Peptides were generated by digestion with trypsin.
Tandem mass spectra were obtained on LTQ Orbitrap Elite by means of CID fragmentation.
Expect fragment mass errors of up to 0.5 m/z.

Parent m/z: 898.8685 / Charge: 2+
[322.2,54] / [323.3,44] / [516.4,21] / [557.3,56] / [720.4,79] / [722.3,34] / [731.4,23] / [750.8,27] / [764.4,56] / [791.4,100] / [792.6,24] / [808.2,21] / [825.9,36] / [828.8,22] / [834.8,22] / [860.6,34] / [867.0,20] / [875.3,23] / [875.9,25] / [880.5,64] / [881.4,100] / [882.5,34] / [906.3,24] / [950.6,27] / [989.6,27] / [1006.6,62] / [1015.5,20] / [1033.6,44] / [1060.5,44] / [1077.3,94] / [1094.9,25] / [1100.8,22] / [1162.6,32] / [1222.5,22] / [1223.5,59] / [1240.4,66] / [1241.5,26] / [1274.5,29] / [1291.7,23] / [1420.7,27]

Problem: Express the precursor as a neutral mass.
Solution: Evaluating 2 × (m/z − 1.00728) gives 1795.722 Da.

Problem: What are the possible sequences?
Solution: WEAGIYANQEEEDNE (near certain)

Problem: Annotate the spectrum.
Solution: y6 764.4; y8 1006.6; y9 1077.3; y10 1240.4; b5 557.3; b6 720.4; b7 791.4; b9 1033.6; b10 1162.6; b11 1291.7; b12 1420.7; y7-NH3 875.3; y10-H2O 1222.5; b9-H2O 1015.5; b11-NH3 1274.5; b7 iso1 792.6; y10 iso1 1241.5

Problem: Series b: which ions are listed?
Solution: b5, b6, b7, b9, b10, b11 and b12.

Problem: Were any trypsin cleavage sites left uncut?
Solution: The peptide contains none.

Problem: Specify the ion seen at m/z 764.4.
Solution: The signal at m/z 764.4 is annotated y6: the last 6 residues (EEEDNE), charge 1+.

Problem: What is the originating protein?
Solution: PALM2-AKAP2 fusion protein (PALM2AKAP2, Q9Y2D5), residues 1089 to 1103.